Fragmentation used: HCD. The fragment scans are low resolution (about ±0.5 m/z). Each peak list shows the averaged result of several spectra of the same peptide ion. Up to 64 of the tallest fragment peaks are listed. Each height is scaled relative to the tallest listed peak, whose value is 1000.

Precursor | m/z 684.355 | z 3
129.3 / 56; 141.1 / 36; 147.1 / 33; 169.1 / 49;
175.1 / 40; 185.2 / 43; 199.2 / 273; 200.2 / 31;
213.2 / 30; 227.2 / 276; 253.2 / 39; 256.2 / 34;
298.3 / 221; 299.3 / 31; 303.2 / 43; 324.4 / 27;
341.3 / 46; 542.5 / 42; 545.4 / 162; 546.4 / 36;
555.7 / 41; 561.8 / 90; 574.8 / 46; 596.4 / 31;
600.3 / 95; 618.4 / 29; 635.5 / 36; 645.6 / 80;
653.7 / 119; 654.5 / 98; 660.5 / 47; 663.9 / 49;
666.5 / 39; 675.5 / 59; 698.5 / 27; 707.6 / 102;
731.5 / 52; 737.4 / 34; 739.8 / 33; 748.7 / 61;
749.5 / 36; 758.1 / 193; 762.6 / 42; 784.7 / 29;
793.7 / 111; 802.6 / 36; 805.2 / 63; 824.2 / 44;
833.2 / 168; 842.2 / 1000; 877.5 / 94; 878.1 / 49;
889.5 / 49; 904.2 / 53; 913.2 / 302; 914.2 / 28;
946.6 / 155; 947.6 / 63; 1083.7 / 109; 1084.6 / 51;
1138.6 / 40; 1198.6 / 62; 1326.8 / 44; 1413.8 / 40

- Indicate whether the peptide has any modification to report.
  None.

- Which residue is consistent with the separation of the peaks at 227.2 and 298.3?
  Subtraction gives 71.1, which matches the residue mass of alanine (A) (71.0).

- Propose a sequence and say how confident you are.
  - LLAAPATSGADHGSAADALVSR, 99%

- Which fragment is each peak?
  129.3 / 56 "unknown"; 141.1 / 36 "unknown"; 147.1 / 33 "unknown"; 169.1 / 49 "unknown";
175.1 / 40 "y1"; 185.2 / 43 "unknown"; 199.2 / 273 "a2"; 200.2 / 31 "unknown";
213.2 / 30 "unknown"; 227.2 / 276 "b2"; 253.2 / 39 "unknown"; 256.2 / 34 "unknown";
298.3 / 221 "b3"; 299.3 / 31 "unknown"; 303.2 / 43 "unknown"; 324.4 / 27 "unknown";
341.3 / 46 "a4"; 542.5 / 42 "y11++"; 545.4 / 162 "y5"; 546.4 / 36 "y5 M+1";
555.7 / 41 "unknown"; 561.8 / 90 "y18+++"; 574.8 / 46 "unknown"; 596.4 / 31 "unknown";
600.3 / 95 "unknown"; 618.4 / 29 "unknown"; 635.5 / 36 "y13++"; 645.6 / 80 "unknown";
653.7 / 119 "unknown"; 654.5 / 98 "unknown"; 660.5 / 47 "y6"; 663.9 / 49 "y14++";
666.5 / 39 "unknown"; 675.5 / 59 "unknown"; 698.5 / 27 "unknown"; 707.6 / 102 "y15++";
731.5 / 52 "y7"; 737.4 / 34 "unknown"; 739.8 / 33 "unknown"; 748.7 / 61 "unknown";
749.5 / 36 "unknown"; 758.1 / 193 "y16++"; 762.6 / 42 "unknown"; 784.7 / 29 "unknown";
793.7 / 111 "y17++"; 802.6 / 36 "y8"; 805.2 / 63 "unknown"; 824.2 / 44 "unknown";
833.2 / 168 "y18-H2O++"; 842.2 / 1000 "y18++"; 877.5 / 94 "y19++"; 878.1 / 49 "unknown";
889.5 / 49 "y9"; 904.2 / 53 "unknown"; 913.2 / 302 "y20++"; 914.2 / 28 "unknown";
946.6 / 155 "y10"; 947.6 / 63 "y10 M+1"; 1083.7 / 109 "y11"; 1084.6 / 51 "y11 M+1";
1138.6 / 40 "unknown"; 1198.6 / 62 "y12"; 1326.8 / 44 "y14"; 1413.8 / 40 "y15"

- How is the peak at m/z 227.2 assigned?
  m/z 227.2 is identified as b2, representing the first 2 residues (LL), charge 1+.

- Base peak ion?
  m/z 842.2: y18++, the last 18 residues (PATSGADHGSAADALVSR), charge 2+.

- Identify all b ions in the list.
  b2 and b3.